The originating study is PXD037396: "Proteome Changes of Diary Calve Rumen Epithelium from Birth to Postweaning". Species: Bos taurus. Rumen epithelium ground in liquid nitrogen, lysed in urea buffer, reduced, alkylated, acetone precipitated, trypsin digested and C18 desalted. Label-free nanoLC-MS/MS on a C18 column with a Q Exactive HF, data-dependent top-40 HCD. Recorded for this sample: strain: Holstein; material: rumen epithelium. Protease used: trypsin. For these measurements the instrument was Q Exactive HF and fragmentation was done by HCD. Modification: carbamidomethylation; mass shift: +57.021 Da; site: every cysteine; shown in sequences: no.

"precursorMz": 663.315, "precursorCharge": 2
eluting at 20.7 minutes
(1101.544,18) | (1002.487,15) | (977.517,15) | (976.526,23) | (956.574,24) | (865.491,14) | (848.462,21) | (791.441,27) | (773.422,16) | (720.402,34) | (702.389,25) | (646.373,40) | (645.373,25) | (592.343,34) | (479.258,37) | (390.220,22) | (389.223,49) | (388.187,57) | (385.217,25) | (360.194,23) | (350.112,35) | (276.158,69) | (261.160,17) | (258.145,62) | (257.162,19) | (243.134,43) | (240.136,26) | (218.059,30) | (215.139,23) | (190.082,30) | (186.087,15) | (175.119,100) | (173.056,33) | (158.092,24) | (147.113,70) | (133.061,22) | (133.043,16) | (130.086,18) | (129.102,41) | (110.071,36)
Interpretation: EIVHLQAGQCGN, tentative, 50%; alternatively EIVHIQAGQCGN, tentative, 50%
Precursor neutral mass: 1324.615 Da
Interpreted peaks for the leading candidate: y1 = 133.061 | y2 = 190.082 | y3 = 350.112 | b2 = 243.134 | b4 = 479.258 | b5 = 592.343 | b6 = 720.402 | b7 = 791.441 | b8 = 848.462 | b9 = 976.526 | y2-NH3 = 173.056 | b6-H2O = 702.389 | b7-H2O = 773.422 | a2 = 215.139 | immonium H = 110.071 | immonium C(cam) = 133.043